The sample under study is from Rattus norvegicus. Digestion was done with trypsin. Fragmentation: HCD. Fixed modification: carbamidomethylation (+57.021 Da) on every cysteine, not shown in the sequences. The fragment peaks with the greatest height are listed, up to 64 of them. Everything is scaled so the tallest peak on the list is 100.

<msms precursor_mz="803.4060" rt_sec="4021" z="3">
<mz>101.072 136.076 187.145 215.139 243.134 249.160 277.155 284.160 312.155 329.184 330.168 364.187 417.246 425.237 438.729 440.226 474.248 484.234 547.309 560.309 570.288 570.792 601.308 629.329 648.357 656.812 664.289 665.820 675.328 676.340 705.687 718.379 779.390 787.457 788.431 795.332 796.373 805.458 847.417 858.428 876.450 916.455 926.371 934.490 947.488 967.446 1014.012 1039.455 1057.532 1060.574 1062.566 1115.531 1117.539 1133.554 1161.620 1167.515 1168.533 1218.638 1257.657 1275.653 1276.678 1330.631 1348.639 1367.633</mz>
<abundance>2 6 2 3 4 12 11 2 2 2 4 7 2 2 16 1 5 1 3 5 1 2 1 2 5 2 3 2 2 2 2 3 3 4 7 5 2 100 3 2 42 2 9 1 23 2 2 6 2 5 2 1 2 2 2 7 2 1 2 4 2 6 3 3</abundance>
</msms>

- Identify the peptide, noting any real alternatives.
    YLSPVSAEGTQGGTIAPMTGTIEK: very high, 99%

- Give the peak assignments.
  101.07 imm Q; 136.08 imm Y; 187.15 internal TI-CO; 215.14 internal TI; 243.13 internal IE; 249.16 a2; 277.16 b2; 284.16 internal SPV; 329.18 internal GGTI; 364.19 b3; 438.73 y8²⁺; 474.25 y9²⁺; 547.31 y5; 560.31 b5; 601.31 y12-NH3²⁺; 629.33 b6-H2O; 648.36 y6; 718.38 b7; 779.39 y7; 847.42 b8; 876.45 y8; 947.49 y9; 1014.01 y21-H2O²⁺; 1057.53 y22-H2O²⁺; 1060.57 y10; 1115.53 b11-H2O; 1133.55 b11; 1161.62 y11; 1218.64 y12; 1257.66 y13-H2O; 1275.65 y13; 1330.63 b14-H2O; 1348.64 b14

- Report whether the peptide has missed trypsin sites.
  None were missed.

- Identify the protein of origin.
  Methylcrotonoyl-CoA carboxylase subunit alpha, mitochondrial (Mccc1, Q5I0C3), residues 632 to 655.

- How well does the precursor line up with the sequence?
  Calc. m/z 803.4053, error +0.9 ppm.